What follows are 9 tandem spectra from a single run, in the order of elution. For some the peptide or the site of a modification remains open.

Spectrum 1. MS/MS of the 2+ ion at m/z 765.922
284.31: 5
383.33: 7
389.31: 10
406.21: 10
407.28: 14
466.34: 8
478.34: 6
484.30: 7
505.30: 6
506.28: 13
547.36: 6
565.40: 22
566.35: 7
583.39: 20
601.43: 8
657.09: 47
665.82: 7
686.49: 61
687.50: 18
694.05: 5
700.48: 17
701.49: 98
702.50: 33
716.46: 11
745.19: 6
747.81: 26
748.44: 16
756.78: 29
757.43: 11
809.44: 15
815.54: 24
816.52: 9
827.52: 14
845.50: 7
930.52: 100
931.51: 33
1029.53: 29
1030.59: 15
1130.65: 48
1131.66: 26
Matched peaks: no assignments
Call: unassigned

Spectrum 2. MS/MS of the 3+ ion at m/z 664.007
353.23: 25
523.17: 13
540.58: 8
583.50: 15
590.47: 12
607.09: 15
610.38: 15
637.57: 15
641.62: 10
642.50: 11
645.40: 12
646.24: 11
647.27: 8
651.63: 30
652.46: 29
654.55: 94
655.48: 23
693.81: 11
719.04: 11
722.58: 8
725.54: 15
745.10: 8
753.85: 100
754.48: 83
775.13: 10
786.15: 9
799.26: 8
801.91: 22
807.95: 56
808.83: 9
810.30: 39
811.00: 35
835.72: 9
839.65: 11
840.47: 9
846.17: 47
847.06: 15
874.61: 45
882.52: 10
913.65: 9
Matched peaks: 882.52 = y8, 610.38 = y11++, 725.54 = y13++, 753.85 = y14++, 810.30 = y15++, 540.58 = y15+++, 846.17 = y16++, 874.61 = y17++, 583.50 = y17+++, 353.23 = b4-H2O, 913.65 = b18-H2O++
Call: ELGALGMVHAEN(+0.98)GHLIAEK (0.70)

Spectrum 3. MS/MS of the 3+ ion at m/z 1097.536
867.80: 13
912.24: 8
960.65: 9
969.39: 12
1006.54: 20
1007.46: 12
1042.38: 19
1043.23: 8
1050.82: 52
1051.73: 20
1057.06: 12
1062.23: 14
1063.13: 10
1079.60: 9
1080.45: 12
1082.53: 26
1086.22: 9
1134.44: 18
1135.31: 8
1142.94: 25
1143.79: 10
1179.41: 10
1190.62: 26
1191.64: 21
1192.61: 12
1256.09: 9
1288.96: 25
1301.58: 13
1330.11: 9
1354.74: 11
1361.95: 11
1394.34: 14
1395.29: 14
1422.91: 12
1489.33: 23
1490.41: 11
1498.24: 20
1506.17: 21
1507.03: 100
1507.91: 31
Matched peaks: 1006.54 = y10, 1190.62 = y12, 1361.95 = y26++, 1489.33 = y29++, 912.24 = b18++, 969.39 = b19++, 1050.82 = b20++, 1142.94 = b22++, 1301.58 = b25++, 1330.11 = b26++, 1394.34 = b27++, 1422.91 = b28++, 1507.03 = b30++, 960.65 = b19-H2O++, 1007.46 = y10 M+1
Call: NAQPGTVIHPGQPQVQVAN(+0.98)YPSPGYGQGPAPY (0.30); else NAQPGTVIHPGQPQVQ(+0.98)VANYPSPGYGQGPAPY (0.15); else NAQPGTVIHPGQPQ(+0.98)VQVANYPSPGYGQGPAPY (0.10); else NAQPGTVIHPGQ(+0.98)PQVQVANYPSPGYGQGPAPY (0.10)

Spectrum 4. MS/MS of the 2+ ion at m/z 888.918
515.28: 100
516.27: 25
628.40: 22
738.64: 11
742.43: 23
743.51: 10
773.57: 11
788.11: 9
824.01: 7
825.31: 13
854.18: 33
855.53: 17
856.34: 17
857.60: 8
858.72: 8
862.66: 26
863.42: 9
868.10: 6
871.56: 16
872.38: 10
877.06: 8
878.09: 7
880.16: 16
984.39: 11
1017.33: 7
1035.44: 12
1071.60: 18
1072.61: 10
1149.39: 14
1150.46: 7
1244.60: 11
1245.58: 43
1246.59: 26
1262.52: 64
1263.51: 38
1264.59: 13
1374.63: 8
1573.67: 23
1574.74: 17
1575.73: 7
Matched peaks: 515.28 = y5, 628.40 = y6, 742.43 = y7, 855.53 = y8, 984.39 = y9, 1071.60 = y10, 1245.58 = y11, 1374.63 = y12, 738.64 = y13++, 1574.74 = y14, 788.11 = y14++, 1035.44 = b9, 1149.39 = b10, 1262.52 = b11, 1573.67 = b14, 1017.33 = b9-H2O, 1244.60 = b11-H2O, 880.16 = precursor-H2O++, 516.27 = y5 M+1, 743.51 = y7 M+1, 1072.61 = y10 M+1, 1150.46 = b10 M+1, 1246.59 = y11 M+1, 1263.51 = b11 M+1, 1575.73 = y14 M+1
Call: SDVTEC(+71.04)SELNLPDVGK (0.75)

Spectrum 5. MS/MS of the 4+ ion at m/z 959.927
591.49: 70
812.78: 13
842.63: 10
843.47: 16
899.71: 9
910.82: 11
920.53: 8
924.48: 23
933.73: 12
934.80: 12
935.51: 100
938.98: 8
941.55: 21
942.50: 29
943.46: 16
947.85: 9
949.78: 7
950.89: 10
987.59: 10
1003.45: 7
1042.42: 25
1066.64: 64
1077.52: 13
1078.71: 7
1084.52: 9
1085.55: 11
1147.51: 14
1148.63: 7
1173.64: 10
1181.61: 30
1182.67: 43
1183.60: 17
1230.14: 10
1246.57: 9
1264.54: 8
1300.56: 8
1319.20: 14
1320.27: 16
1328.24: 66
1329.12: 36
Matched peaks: 987.59 = y10, 1084.52 = y11, 1181.61 = y12, 591.49 = y12++, 942.50 = y18++, 1230.14 = y23++, 1085.55 = b10, 920.53 = b16++, 1077.52 = b19++, 1182.67 = b21++, 1328.24 = b23++, 1173.64 = b21-H2O++, 1319.20 = b23-H2O++
Call: SSHESNQGEEYEMDTDINSPLYQPPPPVTSTGSNK isolated at M+1 (0.85)
Chemical formula: C161H243N43O64S

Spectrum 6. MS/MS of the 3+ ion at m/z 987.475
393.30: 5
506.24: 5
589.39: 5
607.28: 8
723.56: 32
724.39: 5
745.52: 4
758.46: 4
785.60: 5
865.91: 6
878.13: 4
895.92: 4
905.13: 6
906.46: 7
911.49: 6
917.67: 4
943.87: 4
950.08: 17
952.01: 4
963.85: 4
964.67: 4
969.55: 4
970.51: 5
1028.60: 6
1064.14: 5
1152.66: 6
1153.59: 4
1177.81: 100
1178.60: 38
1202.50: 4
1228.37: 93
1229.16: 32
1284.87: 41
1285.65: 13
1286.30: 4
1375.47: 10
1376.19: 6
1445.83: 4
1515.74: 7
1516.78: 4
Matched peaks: 1152.66 = y12, 1445.83 = y15, 723.56 = y15++, 963.85 = y19++, 1228.37 = y24++, 1284.87 = y25++, 393.30 = b4, 506.24 = b5, 1515.74 = b14, 758.46 = b14++, 895.92 = b17-H2O++, 607.28 = b6 or y5, 1177.81 = y23++ or b24++, 1153.59 = y12 M+1, 1516.78 = b14 M+1
Call: DGGYITPMAQDRPLPPVGSGDGN(+0.98)GYISPK (0.55)

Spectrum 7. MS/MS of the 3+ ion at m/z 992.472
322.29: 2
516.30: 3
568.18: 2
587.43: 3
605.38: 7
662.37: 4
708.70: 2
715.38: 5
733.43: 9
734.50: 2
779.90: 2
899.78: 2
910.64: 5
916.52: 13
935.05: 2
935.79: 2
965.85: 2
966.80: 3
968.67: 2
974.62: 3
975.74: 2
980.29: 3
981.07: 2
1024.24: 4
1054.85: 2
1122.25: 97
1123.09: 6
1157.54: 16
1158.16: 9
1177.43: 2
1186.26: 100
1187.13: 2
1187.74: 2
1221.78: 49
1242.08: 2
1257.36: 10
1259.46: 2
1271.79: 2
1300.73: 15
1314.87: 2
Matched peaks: 322.29 = y2, 966.80 = y17++, 1024.24 = y18++, 1122.25 = y20++, 1157.54 = y21++, 1186.26 = y22++, 1221.78 = y23++, 1257.36 = y24++, 1300.73 = y25++, 916.52 = y26+++, 605.38 = b6, 662.37 = b7, 733.43 = b8, 516.30 = b5-H2O, 587.43 = b6-H2O, 715.38 = b8-H2O, 734.50 = b8 M+1
Call: DIFSAAGAPVDWEDVDVTPVKGPDGN(+0.98)FR (0.30)

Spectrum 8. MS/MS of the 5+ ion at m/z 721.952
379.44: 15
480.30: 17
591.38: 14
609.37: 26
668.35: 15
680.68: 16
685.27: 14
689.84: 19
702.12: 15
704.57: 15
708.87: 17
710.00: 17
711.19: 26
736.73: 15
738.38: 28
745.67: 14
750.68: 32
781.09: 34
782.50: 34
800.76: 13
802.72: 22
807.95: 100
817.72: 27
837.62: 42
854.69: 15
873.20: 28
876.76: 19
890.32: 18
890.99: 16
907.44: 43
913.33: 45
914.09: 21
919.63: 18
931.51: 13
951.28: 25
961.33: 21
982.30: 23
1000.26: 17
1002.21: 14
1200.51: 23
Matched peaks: 379.44 = y3, 480.30 = y4, 609.37 = y5, 738.38 = y6, 931.51 = y17++, 890.99 = y25+++, 745.67 = b13++, 781.09 = b14++, 837.62 = b15++, 873.20 = b16++, 1002.21 = b18++, 1200.51 = b22++, 890.32 = b25+++, 591.38 = y5-H2O
Call: E(+14.02)LLHIVGC(+57.02)HSSIEAIAEEMGAHPATSIEETGFR (0.25); else ELLHIVGC(+57.02)HSSIE(+14.02)AIAEEMGAHPATSIEETGFR (0.10)

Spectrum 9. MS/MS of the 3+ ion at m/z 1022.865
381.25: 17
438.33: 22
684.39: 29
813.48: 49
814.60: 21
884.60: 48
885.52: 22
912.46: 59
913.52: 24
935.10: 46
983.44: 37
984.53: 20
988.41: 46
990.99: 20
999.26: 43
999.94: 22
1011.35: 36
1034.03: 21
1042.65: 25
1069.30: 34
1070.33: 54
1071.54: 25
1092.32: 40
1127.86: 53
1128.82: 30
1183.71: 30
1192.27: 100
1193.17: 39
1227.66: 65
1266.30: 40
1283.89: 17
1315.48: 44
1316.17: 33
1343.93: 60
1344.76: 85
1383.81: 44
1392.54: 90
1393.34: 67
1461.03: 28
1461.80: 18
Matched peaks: 381.25 = y3, 438.33 = y4, 684.39 = y6, 912.46 = y8, 983.44 = y9, 1070.33 = y10, 1092.32 = y20++, 1283.89 = y25++, 1392.54 = y27++, 935.10 = b18++, 999.26 = b19++, 1042.65 = b20++, 1315.48 = b25++, 1343.93 = b26++, 1461.03 = b28++, 1069.30 = b21-H2O++, 813.48 = y7 or b8, 884.60 = b17++ or b9, 1034.03 = b20-NH3++ or b20-H2O++, 1127.86 = y21++ or b22++, 913.52 = y8 M+1, 984.53 = y9 M+1
Call: (+57.02)-ILGC(+57.02)IAGAAGDLLDKLETQSAVEFVGYAK (0.25)

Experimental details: The sample under study is from Magallana gigas. The study asks how hypoxia-reoxygenation stress changes mitochondrial function and the mitochondrial proteome and phosphoproteome of the hypoxia-tolerant Pacific oyster. Gill mitochondria from oysters exposed to normoxia (control), 24 h hypoxia, or hypoxia followed by 1 h reoxygenation were analysed. Total mitochondrial proteome (n=3 per condition) and phosphoprotein-enriched fractions (n=5 per condition) were measured. The sample: material: gill mitochondria; extract: phosphoprotein-enriched mitochondrial proteins. The peptides come from proteins digested with trypsin. Fragmentation was done with CID. MS2 resolution: low (0.5 m/z tolerance).